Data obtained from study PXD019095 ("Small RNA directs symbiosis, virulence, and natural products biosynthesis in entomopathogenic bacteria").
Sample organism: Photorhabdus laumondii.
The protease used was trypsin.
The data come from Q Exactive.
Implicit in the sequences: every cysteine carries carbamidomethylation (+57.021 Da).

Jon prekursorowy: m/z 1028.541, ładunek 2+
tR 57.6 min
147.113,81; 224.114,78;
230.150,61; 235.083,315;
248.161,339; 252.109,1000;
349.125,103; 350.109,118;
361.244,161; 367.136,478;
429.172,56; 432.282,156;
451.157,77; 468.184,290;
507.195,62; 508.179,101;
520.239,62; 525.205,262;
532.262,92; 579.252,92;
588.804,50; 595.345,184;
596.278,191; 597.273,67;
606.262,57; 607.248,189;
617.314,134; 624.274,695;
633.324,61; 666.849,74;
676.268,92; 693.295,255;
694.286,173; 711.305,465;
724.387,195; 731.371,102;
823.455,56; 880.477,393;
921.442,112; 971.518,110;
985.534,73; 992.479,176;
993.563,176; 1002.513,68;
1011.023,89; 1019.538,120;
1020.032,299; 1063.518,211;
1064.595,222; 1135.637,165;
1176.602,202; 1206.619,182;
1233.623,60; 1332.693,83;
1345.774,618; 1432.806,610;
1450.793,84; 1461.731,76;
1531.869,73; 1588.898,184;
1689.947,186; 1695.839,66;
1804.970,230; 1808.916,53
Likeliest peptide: NHDTGVSPLAAIGVEYAITK, probability 0.99
Source protein: Outer membrane protein A (ompA, A0A6L9JDQ2); Residues: 147-166; Protein's organism: Photorhabdus laumondii; Precursor neutral mass: 2055.067 Da
Peaks accounted for: 147.113 (y1), 224.114 (a2), 230.150 (y2-H2O), 235.083 (b2-NH3), 248.161 (y2), 252.109 (b2), 349.125 (b3-H2O), 350.109 (b3-NH3), 361.244 (y3), 367.136 (b3), 432.282 (y4), 451.157 (b4-NH3), 468.184 (b4), 507.195 (b5-H2O), 508.179 (b5-NH3), 525.205 (b5), 532.262 (b11++), 588.804 (b12++), 595.345 (y5), 596.278 (a6), 597.273 (a6 isotope), 606.262 (b6-H2O), 607.248 (b6-NH3), 617.314 (b13++), 624.274 (b6), 666.849 (b14++), 693.295 (b7-H2O), 694.286 (b7-NH3), 711.305 (b7), 724.387 (y6), 731.371 (b15++), 823.455 (y7), 880.477 (y8), 921.442 (b9), 971.518 (y19++), 992.479 (b10), 993.563 (y9), 1019.538 (p-H2O++), 1020.032 (p-NH3++), 1063.518 (b11), 1064.595 (y10), 1135.637 (y11), 1176.602 (b12), 1233.623 (b13), 1332.693 (b14), 1345.774 (y13), 1432.806 (y14), 1461.731 (b15), 1531.869 (y15), 1588.898 (y16), 1689.947 (y17), 1695.839 (b17), 1804.970 (y18), 1808.916 (b18)